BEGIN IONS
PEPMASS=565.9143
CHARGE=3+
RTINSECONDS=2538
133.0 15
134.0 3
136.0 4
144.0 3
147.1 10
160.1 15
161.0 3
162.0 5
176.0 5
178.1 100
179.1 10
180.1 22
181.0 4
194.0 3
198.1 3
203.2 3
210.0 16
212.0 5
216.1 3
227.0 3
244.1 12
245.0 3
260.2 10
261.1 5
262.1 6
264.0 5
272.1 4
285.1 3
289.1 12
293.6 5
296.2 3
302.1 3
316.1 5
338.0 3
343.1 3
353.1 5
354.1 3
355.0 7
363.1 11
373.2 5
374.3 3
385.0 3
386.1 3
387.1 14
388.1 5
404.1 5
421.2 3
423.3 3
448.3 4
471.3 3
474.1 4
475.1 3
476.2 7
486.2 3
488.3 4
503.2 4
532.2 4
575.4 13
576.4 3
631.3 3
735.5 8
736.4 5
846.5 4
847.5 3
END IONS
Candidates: {"DQC[Carbamidomethyl]QVDSQC[Carbamidomethyl]SDLLK": "almost certain, 99%"}
Residues the ladder does not order: D1-Q2, D6-Q8
Marked peaks: y1 147.1, y2 260.2, y3 373.2, y4 488.3, y5 575.4, y6 735.5, b2 244.1, b3 404.1, b4 532.2, b5 631.3, y4-NH3 471.3, b2-NH3 227.0, b3-NH3 387.1, a2 216.1, y5 iso1 576.4, y6 iso1 736.4

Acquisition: Digestion: trypsin. Which fragmentation method? HCD. Fragment m/z values are accurate only to about 0.5.